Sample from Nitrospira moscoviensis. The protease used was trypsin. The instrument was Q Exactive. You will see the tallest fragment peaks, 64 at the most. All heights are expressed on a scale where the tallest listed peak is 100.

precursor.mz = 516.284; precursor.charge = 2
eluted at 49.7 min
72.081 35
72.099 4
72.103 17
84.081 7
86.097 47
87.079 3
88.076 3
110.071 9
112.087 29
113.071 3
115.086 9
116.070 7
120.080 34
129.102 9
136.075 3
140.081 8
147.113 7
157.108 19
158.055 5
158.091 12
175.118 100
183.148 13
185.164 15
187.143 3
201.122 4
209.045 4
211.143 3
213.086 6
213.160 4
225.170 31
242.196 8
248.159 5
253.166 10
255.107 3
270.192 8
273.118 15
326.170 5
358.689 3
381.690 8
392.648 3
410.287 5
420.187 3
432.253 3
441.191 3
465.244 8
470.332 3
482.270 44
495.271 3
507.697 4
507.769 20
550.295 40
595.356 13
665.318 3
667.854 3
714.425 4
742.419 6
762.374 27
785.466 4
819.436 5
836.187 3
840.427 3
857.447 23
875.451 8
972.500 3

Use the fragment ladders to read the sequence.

The precursor ion (m/z 516.284, charge 2+) has a neutral mass of 1030.553 Da.

The y series goes from the C-terminus, and its starting value is water plus a proton (19.018):
y1 175.118: +156.100 = R
y? 550.295: +375.177 = a stretch that the mass alone does not identify
y? 665.318: +115.023 = D
y? 762.374: +97.056 = P
y? 875.451: +113.077 = L/I
Subtracting the last y ion from MH+: 156.11 = R

b series, N-terminal end first, starting from the mass of a proton (1.007):
b2 270.192: +269.185 = a gap consistent with L/I + R
b4 482.270: +212.078 = a gap consistent with D + P
b5 595.356: +113.086 = L/I
b6 742.419: +147.063 = F
b7 857.447: +115.028 = D
How far from the last b ion to MH+ minus water? 156.10 = R

For the matched peptide, RLPDLFDR, the calculated mass is 1030.556 Da. Note that the steps do not separate L from I.

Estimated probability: 0.99
Matched peaks:
86.097 → immonium L/I
112.087 → immonium R-NH3
120.080 → immonium F
157.108 → y1-H2O
158.091 → y1-NH3
175.118 → y1
183.148 → LP-CO internal
211.143 → LP internal
213.086 → PD internal
242.196 → a2
253.166 → b2-NH3
270.192 → b2
273.118 → y2-NH3
326.170 → LPD internal
381.690 → y6^2
420.187 → y3-NH3
465.244 → b4-NH3
482.270 → b4
507.769 → prec-NH3^2
550.295 → y4
595.356 → b5
665.318 → y5
714.425 → a6
742.419 → b6
762.374 → y6
840.427 → b7-NH3
857.447 → b7
875.451 → y7